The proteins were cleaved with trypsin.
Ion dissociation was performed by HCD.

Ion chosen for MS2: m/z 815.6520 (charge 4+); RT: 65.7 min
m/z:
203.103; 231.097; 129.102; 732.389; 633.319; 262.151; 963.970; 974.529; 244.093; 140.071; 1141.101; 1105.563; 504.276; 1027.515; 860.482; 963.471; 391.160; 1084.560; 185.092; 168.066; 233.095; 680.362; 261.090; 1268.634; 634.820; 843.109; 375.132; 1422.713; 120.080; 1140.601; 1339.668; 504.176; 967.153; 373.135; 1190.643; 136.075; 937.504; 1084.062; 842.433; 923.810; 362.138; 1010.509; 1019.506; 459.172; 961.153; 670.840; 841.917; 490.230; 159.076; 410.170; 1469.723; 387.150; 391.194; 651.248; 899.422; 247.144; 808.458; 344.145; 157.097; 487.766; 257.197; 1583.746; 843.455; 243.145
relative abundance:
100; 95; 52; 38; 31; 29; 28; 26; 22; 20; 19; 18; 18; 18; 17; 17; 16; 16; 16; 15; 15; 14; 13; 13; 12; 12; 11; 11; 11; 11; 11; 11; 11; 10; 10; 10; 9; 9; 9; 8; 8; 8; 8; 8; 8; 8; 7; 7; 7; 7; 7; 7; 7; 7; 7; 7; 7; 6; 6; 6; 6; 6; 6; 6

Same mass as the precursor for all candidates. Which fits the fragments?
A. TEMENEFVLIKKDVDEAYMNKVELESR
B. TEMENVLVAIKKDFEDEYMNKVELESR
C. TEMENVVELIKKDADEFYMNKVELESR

A: TEMENEFVLIKKDVDEAYMNKVELESR. Totals of matched b and y ions: 23 for A, 15 for B and 15 for C.

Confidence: almost certain
Peak assignments:
203.103	a2
231.097	b2
732.389	y6
633.319	y5
262.151	y2
963.970	y16 2+ isotope
974.529	y8
244.093	int EN
1141.101	y19 2+ isotope
1105.563	y9
504.276	y4
1027.515	y17 2+
860.482	y7
963.471	y16 2+
391.160	int NEF
1084.560	y18 2+ isotope
233.095	int EM-CO
261.090	int EM
1268.634	y10
634.820	y10 2+
375.132	int MEN
120.080	F immonium
1140.601	y19 2+
1339.668	y11
504.176	int EMEN
373.135	int ENE
136.075	Y immonium
1084.062	y18 2+
923.810	y23 3+
362.138	b3
1010.509	y25 3+
459.172	int DVDE
841.917	y14 2+
490.230	int NEFV
391.194	y3
899.422	y15 2+
247.144	int FV
344.145	int VDE
487.766	y8 2+
257.197	int KK
1583.746	y13
843.455	y7-NH3
243.145	int NK